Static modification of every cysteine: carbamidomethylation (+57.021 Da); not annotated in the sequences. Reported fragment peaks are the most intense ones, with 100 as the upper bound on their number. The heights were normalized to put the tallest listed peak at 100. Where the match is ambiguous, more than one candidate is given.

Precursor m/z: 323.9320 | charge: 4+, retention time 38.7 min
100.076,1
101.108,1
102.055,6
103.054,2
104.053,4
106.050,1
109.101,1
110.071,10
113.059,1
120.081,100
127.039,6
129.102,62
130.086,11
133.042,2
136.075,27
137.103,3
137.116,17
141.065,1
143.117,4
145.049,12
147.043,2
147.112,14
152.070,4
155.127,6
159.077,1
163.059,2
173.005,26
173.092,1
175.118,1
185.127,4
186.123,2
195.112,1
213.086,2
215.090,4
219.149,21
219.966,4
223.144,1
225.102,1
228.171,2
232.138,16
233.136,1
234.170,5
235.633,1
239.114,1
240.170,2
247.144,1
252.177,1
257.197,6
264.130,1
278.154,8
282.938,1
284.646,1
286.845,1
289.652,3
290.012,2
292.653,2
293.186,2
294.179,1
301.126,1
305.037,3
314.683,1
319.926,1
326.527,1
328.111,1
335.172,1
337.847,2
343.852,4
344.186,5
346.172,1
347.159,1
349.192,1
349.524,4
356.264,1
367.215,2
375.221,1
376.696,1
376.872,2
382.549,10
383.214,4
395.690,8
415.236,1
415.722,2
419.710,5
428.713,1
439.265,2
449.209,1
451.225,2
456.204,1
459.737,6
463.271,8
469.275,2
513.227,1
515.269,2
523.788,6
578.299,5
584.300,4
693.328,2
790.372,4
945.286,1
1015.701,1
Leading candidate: FVKKPDDGKMK
Certainty: very strong, 99%
Close rivals: n/a
Mods: none
Theoretical neutral mass: 1291.6958 Da
Error: +2.4 ppm
Bonds covered: 9 of 10
From protein: Lactoylglutathione lyase (GLO1, Q04760)
Residues: 149-159
Protein's organism: Homo sapiens
Observed mass: 1291.699 Da
Order taken from the database: G8-K9
Peak labels: 101.108: Imm-K | 104.053: Imm-M | 120.081: Imm-F | 129.102: y1-H2O | 130.086: y1-NH3 | 147.112: y1 | 186.123: internal GK | 195.112: y3-NH3++ | 213.086: internal PD | 219.149: a2 | 228.171: internal VK | 232.138: y4++ | 247.144: b2 | 257.197: internal KK | 264.130: y7+++ | 278.154: y2 | 289.652: y5++ | 328.111: internal PDD | 347.159: y6++ | 349.524: y9+++ | 356.264: internal VKK | 382.549: y10+++ | 395.690: y7++ | 415.722: b7++ | 451.225: y8-NH3++ | 459.737: y8++ | 463.271: y4 | 469.275: internal KKPD | 513.227: internal PDDGK | 515.269: y9-NH3++ | 523.788: y9++ | 578.299: y5 | 693.328: y6 | 790.372: y7

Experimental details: Sample source (organism): Homo sapiens. Conditions of this sample: material: prostate tissue (FFPE radical prostatectomy); extract: whole cell protein extract, SAX fractionated; method: Super-SILAC spike-in reference, Q Exactive. The protein sample was treated with trypsin for digestion. MS2 fragmentation method: HCD.